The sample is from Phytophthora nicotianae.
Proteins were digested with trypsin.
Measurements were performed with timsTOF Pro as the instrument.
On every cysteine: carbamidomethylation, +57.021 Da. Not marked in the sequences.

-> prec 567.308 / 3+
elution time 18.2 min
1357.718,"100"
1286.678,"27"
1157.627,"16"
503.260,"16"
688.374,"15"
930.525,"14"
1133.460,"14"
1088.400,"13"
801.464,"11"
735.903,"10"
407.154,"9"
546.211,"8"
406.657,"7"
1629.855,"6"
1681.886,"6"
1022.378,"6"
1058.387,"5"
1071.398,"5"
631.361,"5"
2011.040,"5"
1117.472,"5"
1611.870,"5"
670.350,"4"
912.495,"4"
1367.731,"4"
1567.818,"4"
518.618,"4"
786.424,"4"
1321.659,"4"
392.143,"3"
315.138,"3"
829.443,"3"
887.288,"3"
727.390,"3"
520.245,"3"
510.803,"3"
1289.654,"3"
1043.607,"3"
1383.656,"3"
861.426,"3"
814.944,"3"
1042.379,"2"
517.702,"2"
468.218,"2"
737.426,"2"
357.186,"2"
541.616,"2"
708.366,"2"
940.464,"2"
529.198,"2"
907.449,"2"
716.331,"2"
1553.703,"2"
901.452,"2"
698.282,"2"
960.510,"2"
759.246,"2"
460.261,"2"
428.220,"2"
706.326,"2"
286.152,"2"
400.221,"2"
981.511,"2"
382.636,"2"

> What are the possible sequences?
AGTIAENIELGKPGSSR [firm]

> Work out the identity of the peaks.
int(IAEN) (428.220), y5 (503.260), y6 (631.361), y13-H2O++ (670.350), y7 (688.374), y14-NH3++ (727.390), y14++ (735.903), y15++ (786.424), y8 (801.464), y16++ (814.944), y9-H2O (912.495), y10 (1043.607), y11 (1157.627), y12 (1286.678), y13 (1357.718), y16-NH3 (1611.870)

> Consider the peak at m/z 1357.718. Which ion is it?
The identity of the m/z 1357.718 peak is y13: the last 13 residues (AENIELGKPGSSR), charge 1+.